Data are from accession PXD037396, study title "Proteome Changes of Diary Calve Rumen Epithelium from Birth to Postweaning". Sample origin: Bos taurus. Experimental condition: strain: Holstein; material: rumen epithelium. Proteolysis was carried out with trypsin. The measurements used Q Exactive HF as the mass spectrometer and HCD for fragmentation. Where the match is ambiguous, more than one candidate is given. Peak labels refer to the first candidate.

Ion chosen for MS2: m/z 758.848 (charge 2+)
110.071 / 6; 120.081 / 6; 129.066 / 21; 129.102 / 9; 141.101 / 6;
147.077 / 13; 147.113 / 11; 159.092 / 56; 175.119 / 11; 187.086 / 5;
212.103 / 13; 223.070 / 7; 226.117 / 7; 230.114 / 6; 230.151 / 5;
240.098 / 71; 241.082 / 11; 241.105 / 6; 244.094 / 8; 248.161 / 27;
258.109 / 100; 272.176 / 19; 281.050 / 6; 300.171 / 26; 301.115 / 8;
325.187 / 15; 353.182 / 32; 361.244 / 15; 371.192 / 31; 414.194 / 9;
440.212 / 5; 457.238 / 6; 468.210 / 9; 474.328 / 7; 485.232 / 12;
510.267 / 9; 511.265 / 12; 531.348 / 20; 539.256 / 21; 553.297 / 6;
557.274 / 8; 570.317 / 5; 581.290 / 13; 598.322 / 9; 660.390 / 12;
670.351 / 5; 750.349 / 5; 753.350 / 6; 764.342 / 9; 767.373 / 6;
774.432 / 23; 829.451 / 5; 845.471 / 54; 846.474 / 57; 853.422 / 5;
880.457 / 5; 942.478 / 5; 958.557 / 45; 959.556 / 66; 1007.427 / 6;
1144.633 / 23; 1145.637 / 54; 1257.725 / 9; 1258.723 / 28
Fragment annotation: no ion series assigned
Candidate: not identified